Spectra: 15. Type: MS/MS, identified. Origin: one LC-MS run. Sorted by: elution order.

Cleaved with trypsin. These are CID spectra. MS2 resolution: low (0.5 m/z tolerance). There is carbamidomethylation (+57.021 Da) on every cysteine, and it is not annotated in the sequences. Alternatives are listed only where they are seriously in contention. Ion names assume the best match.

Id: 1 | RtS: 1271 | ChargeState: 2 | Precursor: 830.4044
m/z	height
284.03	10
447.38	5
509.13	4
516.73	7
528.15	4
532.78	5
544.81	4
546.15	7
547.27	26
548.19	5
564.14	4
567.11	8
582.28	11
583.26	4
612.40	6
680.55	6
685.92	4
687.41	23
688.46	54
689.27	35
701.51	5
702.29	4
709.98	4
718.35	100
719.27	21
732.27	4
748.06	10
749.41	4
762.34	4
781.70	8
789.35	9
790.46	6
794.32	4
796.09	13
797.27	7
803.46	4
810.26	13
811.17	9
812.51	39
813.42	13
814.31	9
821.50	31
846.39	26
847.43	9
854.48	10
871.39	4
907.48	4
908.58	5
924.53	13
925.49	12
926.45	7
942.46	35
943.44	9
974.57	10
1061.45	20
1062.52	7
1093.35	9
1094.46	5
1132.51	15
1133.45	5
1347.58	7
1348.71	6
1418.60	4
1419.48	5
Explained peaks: 718.35 [y7], 789.35 [y8 +A], 846.39 [y9 +G], 974.57 [y10 +Q], 1061.45 [y11 +S], 1132.51 [y12 +A], 1347.58 [y14 +SQ], 1418.60 [y15 +A], 709.98 [y15++], 528.15 [b5], 871.39 [b9], 942.46 [b10 +A], 582.28 [b6-NH3], 854.48 [b9-NH3], 924.53 [b10-H2O], 821.50 [p-H2O++], 583.26 [b6-NH3 iso1], 719.27 [y7 iso1], 847.43 [y9 iso1], 943.44 [b10 iso1], 1062.52 [y11 iso1], 1133.45 [y12 iso1], 1348.71 [y14 iso1]
Match: QIASQASQGAPSSSNAR (prob. 99%)
PTMs: none; Formula: C65H110N24O27; Precursor error: -1.8 ppm; Backbone bonds with an ion: 8 of 16; Order not shown by the fragments: Q1-I2, S4-Q5, P11-R17

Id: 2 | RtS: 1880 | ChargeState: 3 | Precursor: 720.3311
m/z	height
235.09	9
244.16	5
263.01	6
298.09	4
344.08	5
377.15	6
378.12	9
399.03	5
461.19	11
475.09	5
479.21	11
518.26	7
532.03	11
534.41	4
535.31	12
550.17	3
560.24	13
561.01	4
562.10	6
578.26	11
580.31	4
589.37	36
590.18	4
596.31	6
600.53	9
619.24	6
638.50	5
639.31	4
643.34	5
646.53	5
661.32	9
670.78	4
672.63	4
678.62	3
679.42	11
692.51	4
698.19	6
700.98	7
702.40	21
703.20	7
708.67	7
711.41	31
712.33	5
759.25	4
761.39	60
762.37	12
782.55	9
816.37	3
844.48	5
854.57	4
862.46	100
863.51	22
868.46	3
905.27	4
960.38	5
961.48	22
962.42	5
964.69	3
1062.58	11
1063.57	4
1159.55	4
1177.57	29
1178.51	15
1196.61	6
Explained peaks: 596.31 [y6], 759.25 [y7 +Y], 816.37 [y8 +G], 960.38 [y10 +GS], 646.53 [y13++ +PAY], 868.46 [b7], 600.53 [b10++ +PAY], 700.98 [b13++ +GSG], 782.55 [b14++ +Y], 854.57 [b16++ +GS], 964.69 [b18++ +GY], 377.15 [y3-H2O], 378.12 [y3-NH3], 578.26 [y6-H2O], 1177.57 [y12-NH3], 1178.51 [y12-NH3 iso1]
Match: KPQQQEEPAYGSGYGSGYGR (prob. 90%)
PTMs: none; Formula: C93H135N27O33; Precursor error: -0.0 ppm; Backbone bonds with an ion: 7 of 19; Order not shown by the fragments: K1-E7, P8-Y10, G11-S12, G15-S16, G17-Y18, G19-R20

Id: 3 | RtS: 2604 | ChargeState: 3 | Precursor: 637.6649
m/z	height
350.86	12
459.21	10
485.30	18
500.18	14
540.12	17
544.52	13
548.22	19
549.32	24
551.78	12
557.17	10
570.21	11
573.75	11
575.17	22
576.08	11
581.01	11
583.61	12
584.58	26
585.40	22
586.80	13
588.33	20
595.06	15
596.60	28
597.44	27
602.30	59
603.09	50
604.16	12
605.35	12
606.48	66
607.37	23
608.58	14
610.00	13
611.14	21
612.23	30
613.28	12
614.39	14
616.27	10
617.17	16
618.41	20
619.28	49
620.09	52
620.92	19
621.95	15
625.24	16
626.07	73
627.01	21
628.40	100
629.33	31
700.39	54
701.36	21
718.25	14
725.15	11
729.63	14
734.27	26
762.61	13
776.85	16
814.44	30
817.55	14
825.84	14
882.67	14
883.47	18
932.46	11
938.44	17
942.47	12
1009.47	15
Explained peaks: 700.39 [y7], 814.44 [y8 +N], 942.47 [y10 +GA], 626.07 [b6], 485.30 [b9++ +TLE], 549.32 [b11++ +GA], 606.48 [b12++ +N], 825.84 [b17++], 627.01 [b6 iso1], 701.36 [y7 iso1]
Match: EGKPVDTLEGANPASLANK (prob. 90%)
PTMs: none; Formula: C81H135N23O30; Precursor error: -0.9 ppm; Backbone bonds with an ion: 5 of 18; Order not shown by the fragments: E1-D6, T7-E9, G10-A11, P13-A17, N18-K19

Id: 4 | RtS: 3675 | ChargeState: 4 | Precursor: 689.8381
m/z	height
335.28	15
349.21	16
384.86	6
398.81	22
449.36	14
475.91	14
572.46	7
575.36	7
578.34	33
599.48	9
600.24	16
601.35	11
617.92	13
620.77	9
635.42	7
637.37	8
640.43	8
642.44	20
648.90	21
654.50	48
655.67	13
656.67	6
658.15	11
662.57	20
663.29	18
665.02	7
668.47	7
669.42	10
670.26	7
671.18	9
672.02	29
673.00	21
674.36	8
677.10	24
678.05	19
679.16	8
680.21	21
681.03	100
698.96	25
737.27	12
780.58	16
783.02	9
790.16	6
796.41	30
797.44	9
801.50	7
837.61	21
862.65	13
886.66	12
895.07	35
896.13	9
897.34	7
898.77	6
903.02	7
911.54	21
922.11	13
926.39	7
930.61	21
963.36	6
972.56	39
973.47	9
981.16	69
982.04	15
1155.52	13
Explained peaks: 1155.52 [y11], 578.34 [y11++], 642.44 [y12++ +Q], 698.96 [y13++ +L], 780.58 [y14++ +Y], 837.61 [y15++ +N], 895.07 [y16++ +D], 930.61 [y17++ +A], 620.77 [y17+++], 981.16 [y18++ +T], 654.50 [y18+++], 600.24 [b4], 349.21 [b5++ +P], 796.41 [b6 +V], 398.81 [b6++], 449.36 [b7++ +T], 599.48 [b10++ +ADN], 681.03 [b11++ +Y], 737.27 [b12++ +L], 801.50 [b13++ +Q], 797.44 [b6 iso1]
Match: HYIWPVTADNYLQPSTSVVDDAHK (prob. 90%)
PTMs: none; Formula: C125H182N32O39; Precursor error: -0.3 ppm; Backbone bonds with an ion: 10 of 23; Order not shown by the fragments: H1-W4, P14-K24

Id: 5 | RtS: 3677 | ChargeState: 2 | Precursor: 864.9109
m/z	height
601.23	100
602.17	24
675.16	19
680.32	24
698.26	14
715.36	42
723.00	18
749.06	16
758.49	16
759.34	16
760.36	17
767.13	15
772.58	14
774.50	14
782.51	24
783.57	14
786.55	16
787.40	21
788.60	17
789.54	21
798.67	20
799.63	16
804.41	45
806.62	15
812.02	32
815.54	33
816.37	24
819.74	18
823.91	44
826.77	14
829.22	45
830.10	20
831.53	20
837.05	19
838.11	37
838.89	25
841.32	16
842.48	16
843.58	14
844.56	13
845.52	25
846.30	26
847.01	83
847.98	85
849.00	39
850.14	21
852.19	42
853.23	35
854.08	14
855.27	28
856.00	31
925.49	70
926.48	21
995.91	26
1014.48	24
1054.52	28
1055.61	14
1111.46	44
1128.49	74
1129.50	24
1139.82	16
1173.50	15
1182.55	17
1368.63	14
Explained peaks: 601.23 [y5], 715.36 [y6 +N], 925.49 [y8 +PL], 1054.52 [y9 +E], 1182.55 [y10 +Q], 1368.63 [y11 +W], 758.49 [y12++ +M(+15.99)], 815.54 [y13++ +N], 675.16 [b5], 804.41 [b6 +E], 1014.48 [b8 +PL], 1128.49 [b9 +N], 1111.46 [b9-NH3], 856.00 [p-H2O++], 602.17 [y5 iso1], 926.48 [y8 iso1], 1055.61 [y9 iso1], 1129.50 [b9 iso1]
Match: VNM(+15.99)WQEPLNPGNWK (prob. 99%)
PTMs: oxidation on M3; Formula: C78H113N21O22S; Precursor error: -1.0 ppm; Backbone bonds with an ion: 8 of 13; Order not shown by the fragments: P7-L8, P10-K14

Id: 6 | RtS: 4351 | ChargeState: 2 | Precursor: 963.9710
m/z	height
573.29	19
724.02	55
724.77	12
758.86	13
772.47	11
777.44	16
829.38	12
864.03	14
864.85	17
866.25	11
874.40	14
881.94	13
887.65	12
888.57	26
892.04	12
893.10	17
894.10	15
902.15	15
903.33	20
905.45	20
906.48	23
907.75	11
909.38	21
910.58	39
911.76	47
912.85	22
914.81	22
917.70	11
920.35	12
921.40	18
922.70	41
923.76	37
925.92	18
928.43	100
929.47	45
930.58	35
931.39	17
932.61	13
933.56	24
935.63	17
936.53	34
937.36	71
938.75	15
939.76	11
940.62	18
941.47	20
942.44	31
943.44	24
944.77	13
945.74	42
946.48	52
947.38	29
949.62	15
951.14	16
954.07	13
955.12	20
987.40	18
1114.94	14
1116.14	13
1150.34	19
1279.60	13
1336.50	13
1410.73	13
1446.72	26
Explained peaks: 573.29 [y5], 888.57 [y8 +TTL], 987.40 [y9 +V], 1279.60 [y11 +EY], 1410.73 [y12 +M], 777.44 [b8], 955.12 [p-H2O++]
Match: TGSDGVMEYVTTLPEISK (prob. 90%)
PTMs: none; Formula: C83H135N19O31S; Precursor error: -0.9 ppm; Backbone bonds with an ion: 6 of 17; Order not shown by the fragments: T1-V6, T11-L13, P14-K18

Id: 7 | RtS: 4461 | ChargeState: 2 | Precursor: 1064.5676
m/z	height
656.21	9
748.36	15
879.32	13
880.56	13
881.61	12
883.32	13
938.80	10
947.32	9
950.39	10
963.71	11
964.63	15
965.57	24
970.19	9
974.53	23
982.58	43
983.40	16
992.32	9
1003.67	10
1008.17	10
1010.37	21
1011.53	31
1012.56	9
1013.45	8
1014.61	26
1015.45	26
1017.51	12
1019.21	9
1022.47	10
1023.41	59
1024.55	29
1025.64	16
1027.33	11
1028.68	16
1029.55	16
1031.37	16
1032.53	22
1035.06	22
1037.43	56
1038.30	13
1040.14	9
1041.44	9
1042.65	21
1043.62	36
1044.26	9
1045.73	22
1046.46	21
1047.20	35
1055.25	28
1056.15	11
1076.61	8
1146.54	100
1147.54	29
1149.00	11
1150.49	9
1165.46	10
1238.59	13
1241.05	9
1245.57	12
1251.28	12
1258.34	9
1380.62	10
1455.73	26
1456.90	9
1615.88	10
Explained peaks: 748.36 [y6], 879.32 [y7 +M], 992.32 [y8 +I], 1146.54 [y10 +PG], 1245.57 [y11 +V], 1455.73 [y13 +PI], 1615.88 [y14 +C], 883.32 [b8], 982.58 [b9 +V], 1380.62 [b13], 974.53 [y8-H2O], 656.21 [b6-NH3], 983.40 [b9 iso1], 1147.54 [y10 iso1], 1456.90 [y13 iso1]
Match: QIGITCPIVPGIMPINNYK (prob. 90%)
PTMs: only the fixed ones; Formula: C96H158N24O26S2; Precursor error: -0.7 ppm; Backbone bonds with an ion: 7 of 18; Order not shown by the fragments: Q1-T5, P7-I8, P10-G11, P14-K19

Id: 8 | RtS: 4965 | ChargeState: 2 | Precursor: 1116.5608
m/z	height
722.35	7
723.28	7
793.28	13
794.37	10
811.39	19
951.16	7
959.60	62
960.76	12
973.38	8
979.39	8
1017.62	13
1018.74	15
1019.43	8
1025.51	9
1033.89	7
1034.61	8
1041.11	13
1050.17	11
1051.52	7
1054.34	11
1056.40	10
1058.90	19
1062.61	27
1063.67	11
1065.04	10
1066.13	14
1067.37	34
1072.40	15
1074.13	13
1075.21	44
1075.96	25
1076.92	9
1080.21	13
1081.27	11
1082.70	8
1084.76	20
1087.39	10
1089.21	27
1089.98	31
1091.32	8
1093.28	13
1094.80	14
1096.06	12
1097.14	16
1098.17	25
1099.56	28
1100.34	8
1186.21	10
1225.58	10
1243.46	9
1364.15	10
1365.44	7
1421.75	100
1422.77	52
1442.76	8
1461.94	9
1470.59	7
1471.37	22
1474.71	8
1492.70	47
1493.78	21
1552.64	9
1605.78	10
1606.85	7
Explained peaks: 1225.58 [y11], 1421.75 [y13 +PV], 1492.70 [y14 +A], 1605.78 [y15 +L], 959.60 [y18++ +PSQ], 811.39 [b8], 1474.71 [y14-H2O], 722.35 [b7-H2O], 793.28 [b8-H2O], 979.39 [a10], 1422.77 [y13 iso1], 1493.78 [y14 iso1], 1606.85 [y15 iso1]
Match: EGQPSQLAPVDFFVSTVDPAK (prob. 90%)
PTMs: none; Formula: C101H154N24O33; Precursor error: -1.8 ppm; Backbone bonds with an ion: 5 of 20; Order not shown by the fragments: E1-Q3, P4-Q6, P9-V10, D11-K21

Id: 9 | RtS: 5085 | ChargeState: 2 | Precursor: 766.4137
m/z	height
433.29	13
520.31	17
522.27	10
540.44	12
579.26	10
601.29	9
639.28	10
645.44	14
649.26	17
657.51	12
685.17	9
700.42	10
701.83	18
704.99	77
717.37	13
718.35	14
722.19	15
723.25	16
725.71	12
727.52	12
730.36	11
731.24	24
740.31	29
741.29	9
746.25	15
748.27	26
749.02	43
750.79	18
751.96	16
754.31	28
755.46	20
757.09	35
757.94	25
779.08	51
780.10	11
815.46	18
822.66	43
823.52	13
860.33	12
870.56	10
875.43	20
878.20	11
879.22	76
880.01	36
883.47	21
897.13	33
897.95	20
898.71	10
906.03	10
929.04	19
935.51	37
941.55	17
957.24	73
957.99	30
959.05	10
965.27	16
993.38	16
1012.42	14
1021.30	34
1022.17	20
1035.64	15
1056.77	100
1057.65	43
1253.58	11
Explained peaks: 433.29 [y4], 520.31 [y5 +S], 649.26 [y6 +E], 875.43 [y8 +LI], 657.51 [b6], 883.47 [b8 +LI], 1012.42 [b9 +E], 639.28 [b6-H2O], 1253.58 [b12-H2O], 757.09 [p-H2O++]
Match: DLLDSLLIESTANK (prob. 90%)
PTMs: none; Formula: C66H114N16O25; Precursor error: -0.8 ppm; Backbone bonds with an ion: 4 of 13; Order not shown by the fragments: D1-L6, T11-K14

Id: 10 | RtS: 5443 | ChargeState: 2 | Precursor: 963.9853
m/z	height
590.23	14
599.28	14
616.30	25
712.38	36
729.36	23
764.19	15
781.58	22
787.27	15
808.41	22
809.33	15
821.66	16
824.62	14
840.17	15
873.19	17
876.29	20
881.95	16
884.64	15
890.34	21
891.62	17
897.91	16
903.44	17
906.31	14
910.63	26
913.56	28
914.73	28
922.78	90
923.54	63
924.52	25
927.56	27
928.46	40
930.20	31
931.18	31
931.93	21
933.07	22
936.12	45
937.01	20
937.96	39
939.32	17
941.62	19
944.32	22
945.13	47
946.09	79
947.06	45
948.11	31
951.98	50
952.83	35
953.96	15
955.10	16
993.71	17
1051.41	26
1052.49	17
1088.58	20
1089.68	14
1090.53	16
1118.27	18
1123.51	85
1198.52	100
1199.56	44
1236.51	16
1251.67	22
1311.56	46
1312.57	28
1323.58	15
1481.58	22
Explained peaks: 590.23 [y6], 808.41 [y8 +MS], 1051.41 [y10 +QD], 1198.52 [y11 +F], 1311.56 [y12 +I], 1481.58 [y14 +AV], 616.30 [b6], 729.36 [b7 +I], 876.29 [b8 +F], 906.31 [y9-NH3], 599.28 [b6-NH3], 712.38 [b7-NH3], 955.10 [p-H2O++], 809.33 [y8 iso1], 1052.49 [y10 iso1], 1199.56 [y11 iso1], 1312.57 [y12 iso1]
Match: FNLAAVIFQDMSATEAAK (prob. 90%)
PTMs: none; Formula: C86H135N21O27S; Precursor error: +0.2 ppm; Backbone bonds with an ion: 6 of 17; Order not shown by the fragments: F1-A4, A5-V6, Q9-D10, M11-S12, A13-K18

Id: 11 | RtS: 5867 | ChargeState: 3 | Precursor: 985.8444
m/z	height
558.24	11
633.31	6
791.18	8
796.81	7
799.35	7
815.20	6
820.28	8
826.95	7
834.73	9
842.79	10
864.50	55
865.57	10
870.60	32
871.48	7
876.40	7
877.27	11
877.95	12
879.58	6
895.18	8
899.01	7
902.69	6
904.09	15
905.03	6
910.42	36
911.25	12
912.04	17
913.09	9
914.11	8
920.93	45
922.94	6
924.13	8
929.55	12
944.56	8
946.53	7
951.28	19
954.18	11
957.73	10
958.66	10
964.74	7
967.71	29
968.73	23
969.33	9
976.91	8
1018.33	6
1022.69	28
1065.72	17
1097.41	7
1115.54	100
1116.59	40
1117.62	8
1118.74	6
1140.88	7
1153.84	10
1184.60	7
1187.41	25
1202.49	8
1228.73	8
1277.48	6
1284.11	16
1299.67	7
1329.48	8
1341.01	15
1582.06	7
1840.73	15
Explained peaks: 633.31 [y5], 1018.33 [y9], 1115.54 [y10 +P], 1228.73 [y11 +L], 877.95 [y16++], 964.74 [y18++ +SS], 1202.49 [b12], 864.50 [b17++], 969.33 [b19++ +LP], 1284.11 [b25++], 1341.01 [b26++ +L], 1184.60 [b12-H2O], 558.24 [y10++ or b11++], 912.04 [b18-H2O++ or y17-H2O++], 920.93 [y17++ or b18++], 1840.73 [b18 or y17], 1116.59 [y10 iso1]
Match: VSQLLSDVADSSPDLEALPQGLSMLLEK (prob. 90%)
PTMs: none; Formula: C128H215N31O46S; Precursor error: -1.5 ppm; Backbone bonds with an ion: 8 of 27; Order not shown by the fragments: V1-D10, P13-A17, Q20-S23, M24-L25, E27-K28

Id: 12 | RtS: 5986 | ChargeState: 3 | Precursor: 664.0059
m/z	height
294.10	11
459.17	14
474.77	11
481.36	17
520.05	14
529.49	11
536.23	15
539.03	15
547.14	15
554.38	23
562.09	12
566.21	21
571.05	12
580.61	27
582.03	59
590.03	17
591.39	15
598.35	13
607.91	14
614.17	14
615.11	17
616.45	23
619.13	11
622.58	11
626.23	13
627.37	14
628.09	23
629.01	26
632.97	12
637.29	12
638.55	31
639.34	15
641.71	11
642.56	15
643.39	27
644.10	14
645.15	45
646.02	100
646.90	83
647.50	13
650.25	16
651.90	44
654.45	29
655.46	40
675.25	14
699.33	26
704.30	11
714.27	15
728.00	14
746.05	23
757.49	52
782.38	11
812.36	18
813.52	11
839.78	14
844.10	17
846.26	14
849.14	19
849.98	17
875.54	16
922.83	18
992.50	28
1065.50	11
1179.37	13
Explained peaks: 294.10 [y2 +FK], 536.23 [y4 +EL], 699.33 [y5 +Y], 812.36 [y6 +L], 714.27 [y12++], 757.49 [y13++ +S], 554.38 [b10++], 590.03 [b11++ +A], 646.02 [b12++ +L], 728.00 [b13++ +Y], 849.14 [b15++ +EL], 655.46 [y11-H2O++], 459.17 [b4-H2O], 813.52 [y6 iso1]
Match: ETVFSVSEVEALYELFK (prob. 90%)
PTMs: none; Formula: C93H140N18O30; Precursor error: -1.2 ppm; Backbone bonds with an ion: 7 of 16; Order not shown by the fragments: E1-F4, V6-E10, E14-L15, F16-K17

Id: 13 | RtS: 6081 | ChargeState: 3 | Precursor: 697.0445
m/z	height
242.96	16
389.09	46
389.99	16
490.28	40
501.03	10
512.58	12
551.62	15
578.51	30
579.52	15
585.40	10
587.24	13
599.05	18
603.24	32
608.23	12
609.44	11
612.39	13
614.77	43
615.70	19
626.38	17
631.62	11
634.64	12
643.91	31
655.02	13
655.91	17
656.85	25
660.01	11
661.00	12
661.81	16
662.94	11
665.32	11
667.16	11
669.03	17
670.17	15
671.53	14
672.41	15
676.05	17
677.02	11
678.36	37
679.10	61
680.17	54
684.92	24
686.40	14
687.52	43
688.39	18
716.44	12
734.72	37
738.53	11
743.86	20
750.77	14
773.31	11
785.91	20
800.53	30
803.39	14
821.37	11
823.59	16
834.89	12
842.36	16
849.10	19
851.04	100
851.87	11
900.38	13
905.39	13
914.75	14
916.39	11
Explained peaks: 389.09 [y3 +NQK], 490.28 [y4 +T], 603.24 [y5 +L], 716.44 [y6 +L], 803.39 [y7 +S], 916.39 [y8 +I], 242.96 [b2 +LE], 551.62 [b10++], 587.24 [b11++ +A], 643.91 [b12++ +I], 687.52 [b13++ +S], 743.86 [b14++ +L], 800.53 [b15++ +L], 851.04 [b16++ +T], 678.36 [b13-H2O++], 734.72 [b14-H2O++], 389.99 [y3 iso1]
Match: LENMLVEVSSAISLLTNQK (prob. 90%)
PTMs: none; Formula: C90H157N23O31S; Precursor error: -0.9 ppm; Backbone bonds with an ion: 8 of 18; Order not shown by the fragments: L1-E2, N3-S10, N17-K19

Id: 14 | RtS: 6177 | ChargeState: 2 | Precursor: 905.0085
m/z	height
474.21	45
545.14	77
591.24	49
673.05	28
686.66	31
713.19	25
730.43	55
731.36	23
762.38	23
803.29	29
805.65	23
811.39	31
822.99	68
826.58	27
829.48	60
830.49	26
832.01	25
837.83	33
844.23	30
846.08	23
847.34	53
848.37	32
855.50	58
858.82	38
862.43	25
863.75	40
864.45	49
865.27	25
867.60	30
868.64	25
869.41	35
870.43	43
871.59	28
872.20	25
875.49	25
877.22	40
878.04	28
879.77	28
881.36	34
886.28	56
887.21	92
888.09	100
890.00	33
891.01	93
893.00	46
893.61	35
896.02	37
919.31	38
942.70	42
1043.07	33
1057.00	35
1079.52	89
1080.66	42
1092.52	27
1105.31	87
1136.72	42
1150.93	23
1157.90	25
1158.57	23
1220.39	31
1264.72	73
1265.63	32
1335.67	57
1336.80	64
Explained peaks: 474.21 [y4], 545.14 [y5 +A], 730.43 [y7 +GQ], 829.48 [y8 +V], 942.70 [y9 +L], 867.60 [b8], 1079.52 [b10 +LV], 1136.72 [b11 +G], 1264.72 [b12 +Q], 1335.67 [b13 +A], 713.19 [y7-NH3], 896.02 [p-H2O++], 731.36 [y7 iso1], 830.49 [y8 iso1], 1080.66 [b10 iso1], 1265.63 [b12 iso1]
Match: ALLDVLEILVGQAPSDR (prob. 90%)
PTMs: none; Formula: C80H137N21O26; Precursor error: -1.1 ppm; Backbone bonds with an ion: 6 of 16; Order not shown by the fragments: A1-I8, P14-R17

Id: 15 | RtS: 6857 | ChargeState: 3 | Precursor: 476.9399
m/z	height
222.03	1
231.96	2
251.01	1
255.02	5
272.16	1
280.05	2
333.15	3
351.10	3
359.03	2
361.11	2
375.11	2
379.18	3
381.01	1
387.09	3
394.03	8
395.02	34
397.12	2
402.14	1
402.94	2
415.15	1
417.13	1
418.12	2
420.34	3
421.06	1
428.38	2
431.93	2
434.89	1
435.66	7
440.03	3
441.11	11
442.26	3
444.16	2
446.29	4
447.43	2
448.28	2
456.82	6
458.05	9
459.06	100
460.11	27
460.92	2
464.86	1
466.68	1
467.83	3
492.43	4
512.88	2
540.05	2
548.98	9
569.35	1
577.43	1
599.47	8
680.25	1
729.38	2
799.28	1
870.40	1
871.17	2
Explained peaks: 333.15 [y3 +TGR], 446.29 [y4 +L], 351.10 [y7++ +AAL], 387.09 [b4], 435.66 [b9++], 492.43 [b10++ +L], 548.98 [b11++ +L], 599.47 [b12++ +T]
Match: DSALDLLAALLTGR (prob. 90%)
PTMs: none; Formula: C62H109N17O21; Precursor error: -0.4 ppm; Backbone bonds with an ion: 6 of 13; Order not shown by the fragments: D1-L4, D5-L7, G13-R14